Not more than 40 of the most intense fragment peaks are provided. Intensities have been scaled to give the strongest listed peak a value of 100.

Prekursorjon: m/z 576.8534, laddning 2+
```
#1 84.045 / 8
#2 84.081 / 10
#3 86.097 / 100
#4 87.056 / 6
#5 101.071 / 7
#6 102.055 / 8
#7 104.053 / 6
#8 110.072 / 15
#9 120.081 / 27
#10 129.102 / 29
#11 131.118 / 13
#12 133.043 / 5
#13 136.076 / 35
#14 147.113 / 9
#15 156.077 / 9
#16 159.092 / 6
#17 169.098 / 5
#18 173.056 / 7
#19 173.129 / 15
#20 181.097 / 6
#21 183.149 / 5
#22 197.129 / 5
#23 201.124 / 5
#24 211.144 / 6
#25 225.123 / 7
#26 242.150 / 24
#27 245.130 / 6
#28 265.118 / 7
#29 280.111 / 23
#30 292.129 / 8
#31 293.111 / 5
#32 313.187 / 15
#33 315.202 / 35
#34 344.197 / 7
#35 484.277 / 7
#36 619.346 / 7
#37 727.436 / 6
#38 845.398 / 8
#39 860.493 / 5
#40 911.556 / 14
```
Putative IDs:
1) IQAILDAIPAK: very strong
Modified residues: none
Precursor error: +0.7 ppm
Share of listed intensity explained: 53%
Bond coverage: 5 of 10
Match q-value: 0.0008
Protein: phosphoglucomutase (alpha-D-glucose-1,6-bisphosphate-dependent) (NEMVEDRAFT_v1g235307, A7SDH5)
Residues: 39-49
Termini: one end was not made by the enzyme
Order not fixed by the main ion series: I1-Q2, L5-I8, P9-A10
Ions assigned:
84.045 imm. Q-NH3
84.081 imm. K-NH3
86.097 imm. L/I
101.071 imm. Q
129.102 y1-H2O
147.113 y1
169.098 int. PA
183.149 int. IP-CO
201.124 y2-NH3
211.144 int. IP
225.123 b2-NH3
242.150 b2
313.187 b3
315.202 y3
727.436 y7
911.556 y9

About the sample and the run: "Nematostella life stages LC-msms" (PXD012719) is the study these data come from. Sample: Nematostella vectensis. Protease: trypsin. Which instrument? Q Exactive. The peak lists were processed by MaxQuant, which moves fragments of known charge to their 1+ m/z.